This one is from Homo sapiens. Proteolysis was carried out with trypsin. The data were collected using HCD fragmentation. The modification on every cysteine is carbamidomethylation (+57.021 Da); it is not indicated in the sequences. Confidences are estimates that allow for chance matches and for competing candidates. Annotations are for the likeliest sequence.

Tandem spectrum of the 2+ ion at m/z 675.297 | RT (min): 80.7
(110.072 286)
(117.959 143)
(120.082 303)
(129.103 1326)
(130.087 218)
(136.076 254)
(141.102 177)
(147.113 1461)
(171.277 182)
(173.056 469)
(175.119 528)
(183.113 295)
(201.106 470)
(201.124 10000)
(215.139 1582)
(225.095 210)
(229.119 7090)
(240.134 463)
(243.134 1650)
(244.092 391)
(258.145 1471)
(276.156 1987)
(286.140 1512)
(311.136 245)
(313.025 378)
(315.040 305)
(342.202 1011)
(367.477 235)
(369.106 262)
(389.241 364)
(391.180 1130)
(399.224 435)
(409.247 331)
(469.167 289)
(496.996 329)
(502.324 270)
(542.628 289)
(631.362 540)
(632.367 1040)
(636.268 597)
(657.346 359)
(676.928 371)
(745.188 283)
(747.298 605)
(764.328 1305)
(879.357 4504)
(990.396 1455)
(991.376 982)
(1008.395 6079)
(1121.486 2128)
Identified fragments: 147.11 -> y(1); 276.16 -> y(2); 391.18 -> y(3); 636.27 -> y(5); 764.33 -> y(6); 879.36 -> y(7); 1008.40 -> y(8); 1121.49 -> y(9); 229.12 -> b(2); 342.20 -> b(3); 129.10 -> y(1)-H2O; 130.09 -> y(1)-NH3; 258.15 -> y(2)-H2O; 747.30 -> y(6)-NH3; 990.40 -> y(8)-H2O; 991.38 -> y(8)-NH3; 201.12 -> a(2); 215.14 -> int(IQ[Deamidated]-CO); 243.13 -> int(IQ[Deamidated]); 244.09 -> int(DQ)
What it could be:
1. DLIQ[Deamidated]DQNMDEK (0.99)
Explained intensity: 80% | Backbone bonds with an ion: 8 of 10 | Species: Homo sapiens | Neutral mass: 1348.579 Da | Stretches of unproven order: D1-L2, N7-M8